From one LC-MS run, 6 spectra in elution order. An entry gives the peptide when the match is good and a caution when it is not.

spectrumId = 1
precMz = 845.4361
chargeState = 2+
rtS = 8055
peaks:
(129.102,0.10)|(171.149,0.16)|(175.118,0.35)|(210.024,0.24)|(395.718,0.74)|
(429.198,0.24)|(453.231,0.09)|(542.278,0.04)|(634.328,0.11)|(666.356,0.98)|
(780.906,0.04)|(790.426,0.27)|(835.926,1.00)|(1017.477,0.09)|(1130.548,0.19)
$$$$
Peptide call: ELDAILEDRPQYAR via the M+1 peak
Confidence in the match: very high
Elemental formula: C73H117N21O25; Theoretical neutral mass: 1687.8529 Da; Bond coverage: 7 of 13; Precursor neutral mass: 1688.858 Da (M+1 peak)
Peak annotations:
y1 175.118
b4 429.198
y7²⁺ 453.231
b5 542.278
y5 634.328
y11²⁺ 666.356
y6 790.426
precursor-H2O²⁺ 835.926
y8-NH3 1017.477
y9-NH3 1130.548

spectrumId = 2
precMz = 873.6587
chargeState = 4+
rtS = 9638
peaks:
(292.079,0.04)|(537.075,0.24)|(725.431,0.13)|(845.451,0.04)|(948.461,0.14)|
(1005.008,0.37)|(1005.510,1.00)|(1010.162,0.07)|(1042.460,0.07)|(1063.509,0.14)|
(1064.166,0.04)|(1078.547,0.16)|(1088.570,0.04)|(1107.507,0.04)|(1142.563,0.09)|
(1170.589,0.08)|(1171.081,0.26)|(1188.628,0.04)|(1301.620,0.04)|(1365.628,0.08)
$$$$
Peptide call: TAMC(+57.02)NALEEMGQTVEVHHHEVATAGQN(+0.98)EIGVK
Confidence in the match: low
Other candidates: TAMC(+57.02)NALEEMGQTVEVHHHEVATAGQ(+0.98)NEIGVK [very low]
These differ only in where the modification sits.
Precursor neutral mass: 3490.606 Da
Peak annotations for the first candidate:
y8 845.451
y26³⁺ 948.461
y28³⁺ 1010.162
y29³⁺ 1063.509
y20²⁺ 1078.547
y11 1088.570
y21²⁺ 1142.563
y12-NH3 1170.589
y22²⁺ 1171.081
y25²⁺ 1365.628

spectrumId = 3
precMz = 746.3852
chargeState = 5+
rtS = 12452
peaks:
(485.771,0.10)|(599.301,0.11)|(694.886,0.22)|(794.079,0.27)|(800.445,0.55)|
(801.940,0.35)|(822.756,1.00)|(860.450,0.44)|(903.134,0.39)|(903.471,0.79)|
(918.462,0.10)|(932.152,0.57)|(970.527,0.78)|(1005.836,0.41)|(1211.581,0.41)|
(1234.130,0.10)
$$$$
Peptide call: ADVEALLGYSGALSDFTFSAGKHPALHPGQTAVIER via the M+2 peak
Confidence in the match: low
Precursor neutral mass: 3726.890 Da (M+2 peak)
Peak annotations:
y9²⁺ 485.771
b6 599.301
y13²⁺ 694.886
y23³⁺ 822.756
y24³⁺ 860.450
y26³⁺ 903.134
y26³⁺+i 903.471
y27³⁺ 932.152
y9 970.527

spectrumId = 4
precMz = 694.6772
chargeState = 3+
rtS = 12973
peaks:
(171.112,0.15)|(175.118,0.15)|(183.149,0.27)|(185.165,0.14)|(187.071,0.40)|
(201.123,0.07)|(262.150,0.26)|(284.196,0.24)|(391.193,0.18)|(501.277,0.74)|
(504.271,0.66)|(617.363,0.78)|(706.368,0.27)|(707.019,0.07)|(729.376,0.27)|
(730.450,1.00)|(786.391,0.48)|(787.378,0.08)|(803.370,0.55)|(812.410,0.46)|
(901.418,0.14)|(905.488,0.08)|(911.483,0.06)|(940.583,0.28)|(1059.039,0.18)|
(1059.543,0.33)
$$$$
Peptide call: GESC(+57.02)ALEGGYDPIILLESR via the M+3 peak
Confidence in the match: high
Elemental formula: C89H143N23O32S; Theoretical neutral mass: 2077.9990 Da; Bond coverage: 8 of 18; Precursor neutral mass: 2081.010 Da (M+3 peak)
Peak annotations:
y1 175.118
b2 187.071
y2 262.150
y3 391.193
y4 504.271
y5 617.363
y6 730.450
y8 940.583

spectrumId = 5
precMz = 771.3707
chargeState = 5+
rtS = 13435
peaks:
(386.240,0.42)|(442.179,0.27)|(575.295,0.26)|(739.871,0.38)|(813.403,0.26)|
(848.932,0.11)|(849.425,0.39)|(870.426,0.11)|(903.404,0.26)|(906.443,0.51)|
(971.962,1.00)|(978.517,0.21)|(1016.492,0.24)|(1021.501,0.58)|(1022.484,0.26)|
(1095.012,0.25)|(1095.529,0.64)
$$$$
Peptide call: NADELAQKYAALC(+57.02)DVFVMDAFGTAHRAEGSTHGVAK via the M+2 peak
Confidence in the match: low
Other candidates: NADELAQQYAALC(+57.02)DVFVMDAFGTAHRAEGSTHGVAK via the M+2 peak [very low]
More than one peptide fits the precursor and some of the fragments.
Precursor neutral mass: 3851.817 Da (M+2 peak)
Peak annotations for the first candidate:
y15²⁺ 739.871
y16²⁺ 813.403
y17²⁺ 848.932
b8 870.426
y18²⁺ 906.443
y19²⁺ 971.962
y20²⁺ 1021.501
y21²⁺ 1095.012

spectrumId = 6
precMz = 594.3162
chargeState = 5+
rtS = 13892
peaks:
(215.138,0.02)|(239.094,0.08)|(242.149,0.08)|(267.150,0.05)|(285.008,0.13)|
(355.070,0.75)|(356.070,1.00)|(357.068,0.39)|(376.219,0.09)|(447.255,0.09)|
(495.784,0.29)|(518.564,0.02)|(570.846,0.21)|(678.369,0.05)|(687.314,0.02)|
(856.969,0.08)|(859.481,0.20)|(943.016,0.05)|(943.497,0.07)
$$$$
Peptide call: ALGAC(+57.02)DVVFFATPHGVAHALAGELLAAGTK via the M+3 peak
Confidence in the match: low
Precursor neutral mass: 2966.545 Da (M+3 peak)
Peak annotations:
b3 242.149
y4 376.219
y5 447.255
b7 687.314
y18²⁺ 856.969
y9 859.481
y20²⁺ 943.016

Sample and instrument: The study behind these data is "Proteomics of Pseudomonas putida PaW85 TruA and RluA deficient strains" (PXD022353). Material from Pseudomonas putida KT2440 was analysed. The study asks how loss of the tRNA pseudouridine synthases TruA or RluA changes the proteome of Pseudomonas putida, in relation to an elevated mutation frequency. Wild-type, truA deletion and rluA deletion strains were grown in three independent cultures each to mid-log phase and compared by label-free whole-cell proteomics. Recorded for this sample: strain: PaW85 (KT2440 isogenic); material: whole cells; genotype: wild type; medium: M9 glucose + casamino acids; time: mid-log phase. Protein digestion was performed with trypsin. The instrument was LTQ Orbitrap XL.